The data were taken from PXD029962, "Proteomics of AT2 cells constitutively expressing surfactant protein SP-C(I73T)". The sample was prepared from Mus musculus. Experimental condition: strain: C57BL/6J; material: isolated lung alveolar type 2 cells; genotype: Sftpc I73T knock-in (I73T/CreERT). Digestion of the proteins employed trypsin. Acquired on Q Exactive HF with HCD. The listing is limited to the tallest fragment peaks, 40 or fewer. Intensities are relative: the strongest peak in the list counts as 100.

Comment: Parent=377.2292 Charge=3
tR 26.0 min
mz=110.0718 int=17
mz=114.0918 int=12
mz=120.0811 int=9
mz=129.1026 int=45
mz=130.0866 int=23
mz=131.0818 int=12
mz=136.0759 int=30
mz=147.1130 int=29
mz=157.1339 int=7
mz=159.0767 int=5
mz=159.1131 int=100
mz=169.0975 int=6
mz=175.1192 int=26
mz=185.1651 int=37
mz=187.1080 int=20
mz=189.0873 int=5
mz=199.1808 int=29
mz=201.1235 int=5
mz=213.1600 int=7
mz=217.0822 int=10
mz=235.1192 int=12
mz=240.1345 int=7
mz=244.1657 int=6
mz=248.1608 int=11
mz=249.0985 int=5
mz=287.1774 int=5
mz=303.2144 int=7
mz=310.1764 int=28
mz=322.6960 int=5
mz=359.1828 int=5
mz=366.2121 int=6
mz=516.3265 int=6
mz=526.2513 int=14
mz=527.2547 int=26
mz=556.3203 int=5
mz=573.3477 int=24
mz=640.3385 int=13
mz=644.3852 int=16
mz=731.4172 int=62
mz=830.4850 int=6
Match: SVLVSAGNVKR [99%]
Chemical formula: C48H88N16O15
Precursor mass error: +3.8 ppm
Share of listed intensity explained: 51%
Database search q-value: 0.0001
Species: Mus musculus
Order not shown by the fragments: S1-V2, N8-V9
Interpreted peaks: int SA-CO 131.0818; int SA 159.0767; a2 159.1131; b2-H2O 169.0975; y1 175.1192; int VL-CO 185.1651; b2 187.1080; int VL 213.1600; y5 2+ 287.1774; y2 303.2144; y6 2+ 322.6960; y7 2+ 366.2121; y4 516.3265; y5-NH3 556.3203; y5 573.3477; y6 644.3852; y7 731.4172; y8 830.4850